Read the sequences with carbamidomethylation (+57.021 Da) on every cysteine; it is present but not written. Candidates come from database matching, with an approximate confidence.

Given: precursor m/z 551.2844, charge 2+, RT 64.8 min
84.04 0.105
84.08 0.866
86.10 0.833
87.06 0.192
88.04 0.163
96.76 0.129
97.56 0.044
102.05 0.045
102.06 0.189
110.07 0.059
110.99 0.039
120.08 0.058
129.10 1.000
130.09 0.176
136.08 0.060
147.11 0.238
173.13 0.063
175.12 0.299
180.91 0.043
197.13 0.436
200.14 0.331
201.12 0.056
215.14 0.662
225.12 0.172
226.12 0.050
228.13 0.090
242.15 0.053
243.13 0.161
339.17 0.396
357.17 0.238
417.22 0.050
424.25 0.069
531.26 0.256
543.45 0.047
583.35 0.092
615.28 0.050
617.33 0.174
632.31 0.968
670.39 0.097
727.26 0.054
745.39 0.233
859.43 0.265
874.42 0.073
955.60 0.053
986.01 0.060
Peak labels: 84.04 immonium E-H2O | 86.10 immonium L/I | 87.06 immonium N | 102.06 a1 | 175.12 y1 | 200.14 int LN-CO | 215.14 a2 | 225.12 b2-H2O | 228.13 int LN | 243.13 b2 | 339.17 b3-H2O | 357.17 b3 | 417.22 y3 | 531.26 y4 | 615.28 y5-NH3 | 632.31 y5 | 745.39 y6 | 859.43 y7
Candidates: {"ELNITNNQR": "99%"}
Chemical formula: C44H76N16O17 | Theoretical neutral mass: 1100.5574 Da | Error: -2.9 ppm | Explained intensity: 56%

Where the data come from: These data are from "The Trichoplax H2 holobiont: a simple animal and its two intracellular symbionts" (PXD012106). Source species: Trichoplax sp. H2. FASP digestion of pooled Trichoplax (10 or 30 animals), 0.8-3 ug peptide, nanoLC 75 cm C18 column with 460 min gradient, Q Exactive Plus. Sample details: material: whole animals. The enzyme used for digestion was trypsin. Fragmentation mode: HCD.